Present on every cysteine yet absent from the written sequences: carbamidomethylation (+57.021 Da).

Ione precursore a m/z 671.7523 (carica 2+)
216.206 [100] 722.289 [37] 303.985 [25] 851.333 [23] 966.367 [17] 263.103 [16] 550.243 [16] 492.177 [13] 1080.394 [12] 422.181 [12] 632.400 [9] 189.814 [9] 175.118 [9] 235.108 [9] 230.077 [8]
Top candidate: FDNDEGDQCSR
Reliability: 99%
Modified residues: only the fixed ones
Calculated mass: 1341.4892 Da
Precursor error: +0.7 ppm
Intensity explained: 54%
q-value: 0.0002
Precursor neutral mass: 1341.490 Da
Order taken from the database: F1-D2, G6-D7, C9-S10
Fragment annotation:
216.206 [100] [?] 722.289 [37] [y6+] 303.985 [25] [?] 851.333 [23] [y7+] 966.367 [17] [y8+] 263.103 [16] [b2+] 550.243 [16] [y4+] 492.177 [13] [b4+] 1080.394 [12] [y9+] 422.181 [12] [y3+] 632.400 [9] [?] 189.814 [9] [?] 175.118 [9] [y1+] 235.108 [9] [a2+] 230.077 [8] [DN internal]

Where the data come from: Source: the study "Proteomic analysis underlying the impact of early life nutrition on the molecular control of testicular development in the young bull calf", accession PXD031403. Organism of origin: Bos taurus. Testis tissue homogenized, digested with PreOmics iST kit; label-free DDA on Q Exactive HF-X with M-Class UPLC, C18 column, 85 min gradient. Recorded for this sample: material: testes parenchyma. The peptides come from proteins digested with trypsin. For these spectra the fragmentation method was HCD.